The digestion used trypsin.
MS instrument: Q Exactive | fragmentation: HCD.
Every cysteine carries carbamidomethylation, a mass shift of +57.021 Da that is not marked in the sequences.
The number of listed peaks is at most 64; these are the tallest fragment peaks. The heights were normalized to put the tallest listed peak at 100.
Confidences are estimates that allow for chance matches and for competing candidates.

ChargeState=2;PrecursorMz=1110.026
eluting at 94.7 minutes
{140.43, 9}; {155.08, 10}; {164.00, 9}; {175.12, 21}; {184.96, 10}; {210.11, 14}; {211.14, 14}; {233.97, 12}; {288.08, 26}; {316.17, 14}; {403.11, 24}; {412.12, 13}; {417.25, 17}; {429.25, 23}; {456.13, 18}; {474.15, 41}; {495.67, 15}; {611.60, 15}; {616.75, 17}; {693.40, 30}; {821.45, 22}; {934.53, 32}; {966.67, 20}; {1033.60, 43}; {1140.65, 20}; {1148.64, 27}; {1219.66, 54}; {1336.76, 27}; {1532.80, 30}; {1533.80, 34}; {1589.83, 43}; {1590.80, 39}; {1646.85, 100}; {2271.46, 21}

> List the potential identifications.
DGDDAVGGPTDADVLQYILER [0.99]

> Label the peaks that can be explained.
* 155.08 = internal-GP
* 175.12 = y_1
* 288.08 = b_3
* 403.11 = b_4
* 417.25 = y_3
* 456.13 = b_5-H2O
* 474.15 = b_5
* 693.40 = y_5
* 821.45 = y_6
* 934.53 = y_7
* 1033.60 = y_8
* 1148.64 = y_9
* 1219.66 = y_10
* 1532.80 = y_13
* 1533.80 = y_13 iso1
* 1589.83 = y_14
* 1646.85 = y_15

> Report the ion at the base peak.
The annotation at m/z 1646.85 is y_15, which stands for the last 15 residues (GGPTDADVLQYILER), charge 1+.

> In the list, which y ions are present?
y1, y3, y5, y6, y7, y8, y9, y10, y13, y14 and y15.

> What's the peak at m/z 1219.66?
The ion at m/z 1219.66 is y_10, corresponding to the last 10 residues (ADVLQYILER), charge 1+.

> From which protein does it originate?
Small ribosomal subunit protein uS5m (MMYC01_200946, A0A175WEG1), residues 229 to 249.